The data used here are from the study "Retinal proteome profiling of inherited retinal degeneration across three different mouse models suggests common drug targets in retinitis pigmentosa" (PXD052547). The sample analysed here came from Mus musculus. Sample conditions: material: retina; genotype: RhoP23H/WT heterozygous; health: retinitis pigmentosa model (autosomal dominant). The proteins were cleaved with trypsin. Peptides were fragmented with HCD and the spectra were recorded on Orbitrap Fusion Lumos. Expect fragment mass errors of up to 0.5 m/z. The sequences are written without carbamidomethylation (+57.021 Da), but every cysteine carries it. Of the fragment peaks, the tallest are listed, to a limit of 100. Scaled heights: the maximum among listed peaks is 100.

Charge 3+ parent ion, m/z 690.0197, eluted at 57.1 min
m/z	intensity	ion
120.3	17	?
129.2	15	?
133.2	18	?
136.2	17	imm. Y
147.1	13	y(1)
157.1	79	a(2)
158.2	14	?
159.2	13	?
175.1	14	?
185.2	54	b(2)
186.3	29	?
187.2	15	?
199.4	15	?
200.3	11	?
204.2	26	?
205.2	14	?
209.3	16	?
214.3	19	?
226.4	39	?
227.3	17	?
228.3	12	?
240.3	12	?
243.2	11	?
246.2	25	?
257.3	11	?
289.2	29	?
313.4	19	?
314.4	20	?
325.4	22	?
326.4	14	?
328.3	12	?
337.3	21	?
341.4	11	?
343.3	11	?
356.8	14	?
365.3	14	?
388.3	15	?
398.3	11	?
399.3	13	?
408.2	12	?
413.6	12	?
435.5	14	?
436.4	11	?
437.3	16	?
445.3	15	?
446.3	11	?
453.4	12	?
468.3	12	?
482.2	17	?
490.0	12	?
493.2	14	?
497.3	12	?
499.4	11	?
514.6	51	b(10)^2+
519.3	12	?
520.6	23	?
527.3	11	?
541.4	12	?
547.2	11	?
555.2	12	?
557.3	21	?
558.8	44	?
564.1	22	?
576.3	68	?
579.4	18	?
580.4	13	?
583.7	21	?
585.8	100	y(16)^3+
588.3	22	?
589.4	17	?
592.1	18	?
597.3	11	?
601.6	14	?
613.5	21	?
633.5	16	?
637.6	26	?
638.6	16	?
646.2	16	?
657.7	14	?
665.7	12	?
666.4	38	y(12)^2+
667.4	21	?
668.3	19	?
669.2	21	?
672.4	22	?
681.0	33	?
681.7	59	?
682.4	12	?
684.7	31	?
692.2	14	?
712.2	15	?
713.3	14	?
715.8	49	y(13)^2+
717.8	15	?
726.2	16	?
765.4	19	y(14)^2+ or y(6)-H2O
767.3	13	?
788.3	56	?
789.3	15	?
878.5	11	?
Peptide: AIEPQVVGFSGLSDDKN(deam)YK - possible / AIEPQVVGFSGLSDDKNYK with an M+1 precursor - unlikely
The extra dalton could be deamidation or an isotope peak.
Neutral mass: 2067.037 Da